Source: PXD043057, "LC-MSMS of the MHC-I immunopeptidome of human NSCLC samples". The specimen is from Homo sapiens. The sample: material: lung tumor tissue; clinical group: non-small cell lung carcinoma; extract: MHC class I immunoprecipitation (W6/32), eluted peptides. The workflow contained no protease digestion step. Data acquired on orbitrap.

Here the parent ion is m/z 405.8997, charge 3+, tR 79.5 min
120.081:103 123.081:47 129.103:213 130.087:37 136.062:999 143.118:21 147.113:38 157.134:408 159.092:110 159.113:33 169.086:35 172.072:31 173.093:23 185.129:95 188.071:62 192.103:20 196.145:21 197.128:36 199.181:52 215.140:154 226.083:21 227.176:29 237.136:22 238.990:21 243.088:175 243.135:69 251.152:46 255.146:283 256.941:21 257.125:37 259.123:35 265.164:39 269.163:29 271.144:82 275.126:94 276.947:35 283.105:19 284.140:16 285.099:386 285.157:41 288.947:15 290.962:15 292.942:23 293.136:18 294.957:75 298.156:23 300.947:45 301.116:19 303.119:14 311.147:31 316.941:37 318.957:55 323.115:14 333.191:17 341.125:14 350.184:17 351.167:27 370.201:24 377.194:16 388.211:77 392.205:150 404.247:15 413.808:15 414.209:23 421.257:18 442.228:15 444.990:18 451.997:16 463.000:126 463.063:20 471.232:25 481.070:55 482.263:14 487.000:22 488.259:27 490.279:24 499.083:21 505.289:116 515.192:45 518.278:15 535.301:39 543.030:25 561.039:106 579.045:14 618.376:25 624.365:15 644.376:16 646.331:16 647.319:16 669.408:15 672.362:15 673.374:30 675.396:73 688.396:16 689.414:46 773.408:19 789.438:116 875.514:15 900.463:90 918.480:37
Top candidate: ALLENGIIHHV - 0.99
Modified residues: none
Monoisotopic mass: 1214.6772 Da
Precursor error: +0.1 ppm
Explained intensity: 26%
Precursor neutral mass: 1214.677 Da
Order taken from the database: A1-L2, H10-V11
Ions assigned: a2 (157.134), b2 (185.129), y2-18 (237.136), y2 (255.146), internal ENG-18 (283.105), internal NGI (285.157), internal ENG (301.116), internal IHH (388.211), y3 (392.205), internal GIIH (421.257), y4 (505.289), y5 (618.376), y6 (675.396), y7 (789.438), y8-18 (900.463), y8 (918.480)